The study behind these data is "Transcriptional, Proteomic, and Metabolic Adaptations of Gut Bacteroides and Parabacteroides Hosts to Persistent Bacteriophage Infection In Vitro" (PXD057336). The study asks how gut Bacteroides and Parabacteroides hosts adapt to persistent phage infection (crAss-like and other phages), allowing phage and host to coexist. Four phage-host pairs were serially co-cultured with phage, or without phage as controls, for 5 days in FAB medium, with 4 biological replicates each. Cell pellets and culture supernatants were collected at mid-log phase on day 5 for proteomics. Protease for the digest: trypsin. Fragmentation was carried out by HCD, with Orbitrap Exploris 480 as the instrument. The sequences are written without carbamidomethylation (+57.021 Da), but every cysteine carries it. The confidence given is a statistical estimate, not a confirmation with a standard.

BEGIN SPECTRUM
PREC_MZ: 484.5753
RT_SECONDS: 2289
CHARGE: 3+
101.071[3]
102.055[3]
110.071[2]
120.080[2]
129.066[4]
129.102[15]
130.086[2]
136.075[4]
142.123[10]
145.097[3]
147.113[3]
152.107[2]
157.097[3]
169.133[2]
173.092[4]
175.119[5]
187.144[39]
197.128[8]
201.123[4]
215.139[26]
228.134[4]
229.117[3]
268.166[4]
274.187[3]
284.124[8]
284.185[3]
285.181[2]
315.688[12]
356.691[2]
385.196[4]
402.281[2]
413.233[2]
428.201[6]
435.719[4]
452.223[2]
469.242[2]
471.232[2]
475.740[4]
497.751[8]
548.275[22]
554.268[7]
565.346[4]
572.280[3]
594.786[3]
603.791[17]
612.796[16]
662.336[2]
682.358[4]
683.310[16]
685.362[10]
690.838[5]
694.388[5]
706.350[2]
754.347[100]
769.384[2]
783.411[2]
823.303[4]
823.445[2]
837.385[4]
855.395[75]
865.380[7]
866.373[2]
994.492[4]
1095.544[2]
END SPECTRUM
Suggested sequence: AGVETGNEEYKVR
Chance of being right: 0.99
Mods: none
Formula: C61H98N18O23
Calculated mass: 1450.7052 Da
Precursor error: -0.8 ppm
Intensity explained: 21%
Bond coverage: 11 of 12
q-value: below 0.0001
Neutral mass: 1450.704 Da
Peak annotations:
* 101.071 = a2
* 102.055 = immonium E
* 129.066 = b2
* 136.075 = immonium Y
* 175.119 = y1
* 228.134 = b3
* 274.187 = y2
* 402.281 = y3
* 469.242 = y7^2+
* 497.751 = y8^2+
* 548.275 = y9^2+
* 565.346 = y4
* 603.791 = y10-H2O^2+
* 612.796 = y10^2+
* 662.336 = y11^2+
* 690.838 = y12^2+
* 694.388 = y5
* 994.492 = y8
* 1095.544 = y9